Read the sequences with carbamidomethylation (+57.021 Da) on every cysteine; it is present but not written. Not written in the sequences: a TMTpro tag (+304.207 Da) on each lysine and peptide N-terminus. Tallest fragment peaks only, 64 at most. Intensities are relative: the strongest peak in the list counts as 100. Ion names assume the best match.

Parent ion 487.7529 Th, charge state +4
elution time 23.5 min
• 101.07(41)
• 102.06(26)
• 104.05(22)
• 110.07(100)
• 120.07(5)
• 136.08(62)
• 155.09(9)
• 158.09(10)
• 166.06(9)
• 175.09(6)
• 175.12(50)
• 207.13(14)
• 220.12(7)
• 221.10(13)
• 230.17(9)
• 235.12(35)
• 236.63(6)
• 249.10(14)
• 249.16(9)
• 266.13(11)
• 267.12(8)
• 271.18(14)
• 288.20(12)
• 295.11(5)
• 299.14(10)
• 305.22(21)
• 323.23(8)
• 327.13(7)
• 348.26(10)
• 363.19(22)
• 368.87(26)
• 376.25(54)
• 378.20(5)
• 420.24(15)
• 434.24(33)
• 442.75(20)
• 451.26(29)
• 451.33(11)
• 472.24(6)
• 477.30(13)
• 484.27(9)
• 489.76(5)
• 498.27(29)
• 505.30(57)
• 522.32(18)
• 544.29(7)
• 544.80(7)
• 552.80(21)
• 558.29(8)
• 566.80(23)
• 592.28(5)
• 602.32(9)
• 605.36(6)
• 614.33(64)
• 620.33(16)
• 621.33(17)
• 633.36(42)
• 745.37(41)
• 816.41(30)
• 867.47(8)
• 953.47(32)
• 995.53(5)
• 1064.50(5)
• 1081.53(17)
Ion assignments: 175.12 = y1 | 288.20 = y2 | 614.33 = y4 | 745.37 = y5 | 816.41 = y6 | 953.47 = y7 | 1081.53 = y8 | 376.25 = b1 | 505.30 = b2 | 633.36 = b3 | 867.47 = b5 | 434.24 = b5^2+ | 995.53 = b6 | 498.27 = b6^2+ | 566.80 = b7^2+ | 378.20 = b7^3+ | 602.32 = b8^2+ | 158.09 = y1-17 | 271.18 = y2-17 | 1064.50 = y8-17 | 489.76 = b6-17^2+ | 558.29 = b7-17^2+ | 348.26 = a1 | 477.30 = a2 | 605.36 = a3 | 207.13 = internal-PH-28 | 235.12 = internal-PH | 266.13 = internal-HQ | 267.12 = internal-MY-28 | 295.11 = internal-MY | 299.14 = internal-YY-28 | 327.13 = internal-YY | 101.07 = imm Q | 102.06 = imm E | 104.05 = imm M | 110.07 = imm H | 136.08 = imm Y | 305.22 = intact tag
Likeliest peptide: AEQPHQHAMYYLR
Conf.: 99%
Molecular formula: C81[13C]7H131N23[15N]2O23S
Calculated monoisotopic mass: 1946.9746 Da
Precursor mass error: +4.1 ppm
Share of listed intensity explained: 75%
Protein: Insulin-degrading enzyme (Ide, Q9JHR7)
Position in protein: 675-687

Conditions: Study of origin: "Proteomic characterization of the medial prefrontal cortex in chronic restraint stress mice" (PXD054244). Material from Mus musculus was analysed. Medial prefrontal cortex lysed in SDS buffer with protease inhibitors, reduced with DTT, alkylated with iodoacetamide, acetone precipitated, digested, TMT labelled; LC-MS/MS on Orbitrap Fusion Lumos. The sample: material: medial prefrontal cortex. Protease for the digest: trypsin. The experiment used Orbitrap Fusion Lumos as its mass spectrometer.